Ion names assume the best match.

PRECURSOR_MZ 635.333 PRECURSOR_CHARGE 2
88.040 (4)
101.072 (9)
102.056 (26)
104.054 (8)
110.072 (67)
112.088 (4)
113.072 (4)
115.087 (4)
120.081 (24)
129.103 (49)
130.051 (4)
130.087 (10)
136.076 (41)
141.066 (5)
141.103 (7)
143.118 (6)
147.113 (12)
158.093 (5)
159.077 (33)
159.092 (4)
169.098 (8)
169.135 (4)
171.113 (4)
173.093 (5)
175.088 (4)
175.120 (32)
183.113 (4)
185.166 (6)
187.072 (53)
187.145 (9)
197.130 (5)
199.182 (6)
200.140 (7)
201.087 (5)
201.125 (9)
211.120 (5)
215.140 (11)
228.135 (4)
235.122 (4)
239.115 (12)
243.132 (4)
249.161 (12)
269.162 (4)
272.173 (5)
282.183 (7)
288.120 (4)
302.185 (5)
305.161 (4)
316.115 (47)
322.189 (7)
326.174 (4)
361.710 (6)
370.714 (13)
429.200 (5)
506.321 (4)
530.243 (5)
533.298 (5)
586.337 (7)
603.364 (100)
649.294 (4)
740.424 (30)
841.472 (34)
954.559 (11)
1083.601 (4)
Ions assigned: 175.120 [y(1) +R], 322.189 [y(2) +F], 603.364 [y(5) +PAI], 302.185 [y(5)++], 740.424 [y(6) +H], 370.714 [y(6)++], 841.472 [y(7) +T], 954.559 [y(8) +L], 1083.601 [y(9) +E], 187.072 [b(2) +DA], 316.115 [b(3) +E], 429.200 [b(4) +L], 530.243 [b(5) +T], 158.093 [y(1)-NH3], 305.161 [y(2)-NH3], 586.337 [y(5)-NH3], 533.298 [y(9)-H2O++], 649.294 [b(6)-H2O], 88.040 [a(1)], 159.077 [a(2)], 288.120 [a(3)], 141.103 [internal-PA-CO], 169.098 [internal-PA], 173.093 [internal-AE-CO], 187.145 [internal-LT-CO], 197.130 [internal-LT-H2O], 201.087 [internal-AE], 211.120 [internal-TH-CO], 215.140 [internal-LT], 235.122 [internal-HP], 239.115 [internal-TH], 282.183 [internal-PAI], 102.056 [imm. E], 110.072 [imm. H], 112.088 [imm. R-NH3], 120.081 [imm. F]
Putative peptide: DAELTHPAIFR
Confidence: firm
Could also be: n/a
Modifications: none
Molecular formula: C57H88N16O17
Intensity explained: 72%
Backbone bonds with an ion: 7 of 10
Termini: one end was not made by the enzyme
Order not shown by the fragments: D1-A2, P7-I9

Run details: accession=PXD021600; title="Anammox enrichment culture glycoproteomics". Species in the dataset: Candidatus Kuenenia stuttgartensis and Candidatus Brocadia sapporoensis. Sample conditions: material: enrichment culture biomass. Proteolytic enzyme: trypsin. Note that the data were acquired on Q Exactive with HCD fragmentation.